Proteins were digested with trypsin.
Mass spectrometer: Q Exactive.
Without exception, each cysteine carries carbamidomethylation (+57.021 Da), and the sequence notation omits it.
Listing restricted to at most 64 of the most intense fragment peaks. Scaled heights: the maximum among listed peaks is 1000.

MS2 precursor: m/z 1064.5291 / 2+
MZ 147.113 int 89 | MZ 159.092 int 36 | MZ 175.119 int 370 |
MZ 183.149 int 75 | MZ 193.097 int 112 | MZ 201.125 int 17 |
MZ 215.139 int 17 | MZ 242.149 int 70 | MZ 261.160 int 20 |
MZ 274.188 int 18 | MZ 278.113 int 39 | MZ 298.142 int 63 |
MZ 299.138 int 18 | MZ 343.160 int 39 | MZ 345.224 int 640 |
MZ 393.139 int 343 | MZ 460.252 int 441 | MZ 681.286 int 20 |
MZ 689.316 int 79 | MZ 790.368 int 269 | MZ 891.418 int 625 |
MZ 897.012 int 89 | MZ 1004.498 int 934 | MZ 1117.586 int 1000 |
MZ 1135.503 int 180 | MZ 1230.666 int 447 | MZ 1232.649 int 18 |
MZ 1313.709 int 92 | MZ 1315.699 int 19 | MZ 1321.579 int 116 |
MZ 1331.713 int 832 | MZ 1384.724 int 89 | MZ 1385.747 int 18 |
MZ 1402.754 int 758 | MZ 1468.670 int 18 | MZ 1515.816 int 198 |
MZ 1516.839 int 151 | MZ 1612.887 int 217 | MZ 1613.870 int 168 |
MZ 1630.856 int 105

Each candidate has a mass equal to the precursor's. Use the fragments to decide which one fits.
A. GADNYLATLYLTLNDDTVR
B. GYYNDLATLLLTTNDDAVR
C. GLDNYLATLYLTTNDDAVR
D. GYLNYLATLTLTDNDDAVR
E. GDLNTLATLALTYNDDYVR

Select B (GYYNDLATLLLTTNDDAVR). The b and y ions that match come to 2 for A, 14 for B, 8 for C, 5 for D and 2 for E.

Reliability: 99%
Annotated peaks: 175.119 y1, 193.097 a2, 215.139 int TL, 274.188 y2, 278.113 int YN, 343.160 int NDL, 345.224 y3, 393.139 int YND, 460.252 y4, 689.316 y6, 790.368 y7, 891.418 y8, 1004.498 y9, 1117.586 y10, 1230.666 y11, 1313.709 y12-H2O, 1331.713 y12, 1384.724 y13-H2O, 1402.754 y13, 1515.816 y14, 1630.856 y15